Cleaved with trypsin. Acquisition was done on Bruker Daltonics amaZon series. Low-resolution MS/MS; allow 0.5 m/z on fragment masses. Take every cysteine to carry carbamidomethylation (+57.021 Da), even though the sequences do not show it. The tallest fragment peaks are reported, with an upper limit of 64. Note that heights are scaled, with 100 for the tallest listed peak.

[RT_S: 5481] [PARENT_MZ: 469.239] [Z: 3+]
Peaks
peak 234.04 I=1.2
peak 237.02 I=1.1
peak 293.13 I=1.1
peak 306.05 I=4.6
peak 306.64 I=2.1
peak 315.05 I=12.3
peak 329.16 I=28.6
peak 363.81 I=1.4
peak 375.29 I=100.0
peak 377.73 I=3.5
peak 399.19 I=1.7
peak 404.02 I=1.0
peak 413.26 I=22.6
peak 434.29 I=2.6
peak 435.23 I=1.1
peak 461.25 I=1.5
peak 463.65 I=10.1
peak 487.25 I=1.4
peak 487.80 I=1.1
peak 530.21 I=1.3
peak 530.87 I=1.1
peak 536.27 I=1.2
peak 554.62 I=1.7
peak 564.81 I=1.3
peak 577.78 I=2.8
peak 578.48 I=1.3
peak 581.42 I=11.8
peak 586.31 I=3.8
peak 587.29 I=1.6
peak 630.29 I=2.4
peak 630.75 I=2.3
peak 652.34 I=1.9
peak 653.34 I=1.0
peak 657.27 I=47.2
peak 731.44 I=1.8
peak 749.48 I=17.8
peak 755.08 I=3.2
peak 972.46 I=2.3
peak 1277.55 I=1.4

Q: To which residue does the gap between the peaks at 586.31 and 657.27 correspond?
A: gap=70.96; residue=alanine (A); residue mass=71.04

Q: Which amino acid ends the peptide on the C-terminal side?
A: K = lysine.

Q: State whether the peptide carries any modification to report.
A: The answer is no.

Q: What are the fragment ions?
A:
434.29  y4
581.42  y5
749.48  y7
375.29  y7++
586.31  b5
657.27  b6
329.16  b6++
377.73  b7++
413.26  b8++
972.46  b9
630.29  b12++
306.05  b3-H2O
463.65  parent-H2O+++
587.29  b5 13C

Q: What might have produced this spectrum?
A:
  DHADFAPAFSLSK [secure]

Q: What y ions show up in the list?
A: y4, y5 and y7.

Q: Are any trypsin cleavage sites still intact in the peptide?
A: Missed cleavages: none.